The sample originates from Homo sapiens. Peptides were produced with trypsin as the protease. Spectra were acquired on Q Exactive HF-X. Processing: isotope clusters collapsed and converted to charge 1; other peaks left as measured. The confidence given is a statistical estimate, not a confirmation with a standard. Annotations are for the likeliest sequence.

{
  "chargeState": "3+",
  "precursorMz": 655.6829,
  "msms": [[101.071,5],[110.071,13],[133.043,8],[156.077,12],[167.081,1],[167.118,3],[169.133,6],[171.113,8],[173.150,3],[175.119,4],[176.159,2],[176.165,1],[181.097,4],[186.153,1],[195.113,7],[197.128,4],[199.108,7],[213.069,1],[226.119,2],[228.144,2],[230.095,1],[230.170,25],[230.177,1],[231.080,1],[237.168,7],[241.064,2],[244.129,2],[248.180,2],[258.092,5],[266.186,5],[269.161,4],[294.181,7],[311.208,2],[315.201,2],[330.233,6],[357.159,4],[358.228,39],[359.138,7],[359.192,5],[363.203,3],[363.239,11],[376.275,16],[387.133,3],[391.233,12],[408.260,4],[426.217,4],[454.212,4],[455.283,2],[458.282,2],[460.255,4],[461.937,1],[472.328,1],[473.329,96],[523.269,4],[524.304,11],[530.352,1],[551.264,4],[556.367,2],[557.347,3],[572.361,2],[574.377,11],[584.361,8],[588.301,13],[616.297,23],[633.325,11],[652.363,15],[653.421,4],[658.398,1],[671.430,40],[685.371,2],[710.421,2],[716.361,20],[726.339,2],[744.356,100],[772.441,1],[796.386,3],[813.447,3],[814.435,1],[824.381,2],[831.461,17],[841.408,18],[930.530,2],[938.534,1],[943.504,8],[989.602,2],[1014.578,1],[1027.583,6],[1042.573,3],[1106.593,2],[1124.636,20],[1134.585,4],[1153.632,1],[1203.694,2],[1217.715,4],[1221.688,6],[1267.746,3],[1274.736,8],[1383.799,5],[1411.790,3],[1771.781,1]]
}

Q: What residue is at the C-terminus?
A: K = lysine.

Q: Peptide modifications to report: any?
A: Yes, report a TMT 6/10/11-plex tag on the N-terminus, carbamidomethylation on C3, deamidation on Q4, carbamidomethylation on C9 and a TMT 6/10/11-plex tag on K13.

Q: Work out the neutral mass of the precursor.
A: With 1.00728 as the proton mass, (m/z − 1.00728) × 3 = 1964.027 Da.

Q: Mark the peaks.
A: {"376.28": "y1", "473.33": "y2", "237.17": "y2²⁺", "574.38": "y3", "671.43": "y4", "831.46": "y5", "930.53": "y6", "1027.58": "y7", "1124.64": "y8", "1221.69": "y9", "358.23": "b1", "455.28": "b2", "744.36": "b4", "841.41": "b5", "1134.59": "b8", "556.37": "y3-H2O", "557.35": "y3-NH3", "653.42": "y4-H2O", "813.45": "y5-H2O", "814.44": "y5-NH3", "726.34": "b4-H2O", "824.38": "b5-NH3", "330.23": "a1", "716.36": "a4", "1106.59": "a8", "167.12": "internal-PP-CO", "169.13": "internal-PV-CO", "171.11": "internal-PT-CO", "181.10": "internal-PT-H2O", "195.11": "internal-PP", "197.13": "internal-PV", "199.11": "internal-PT", "230.10": "internal-PC[Carbamidomethyl]-CO", "258.09": "internal-PC[Carbamidomethyl]", "294.18": "internal-PPV", "357.16": "internal-PVC[Carbamidomethyl]", "359.14": "internal-C[Carbamidomethyl]PT", "387.13": "internal-PC[Carbamidomethyl]Q[Deamidated]", "391.23": "internal-PPPV", "454.21": "internal-PPVC[Carbamidomethyl]", "551.26": "internal-PPPVC[Carbamidomethyl]", "101.07": "Imm-Q", "133.04": "Imm-C(cam)", "230.17": "whole tag"}

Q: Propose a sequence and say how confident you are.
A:
1) [TMT6plex]-QPC[Carbamidomethyl]Q[Deamidated]PPPVC[Carbamidomethyl]PTPK[TMT6plex]: 95%

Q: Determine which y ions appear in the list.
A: y1, y2, y3, y4, y5, y6, y7, y8 and y9.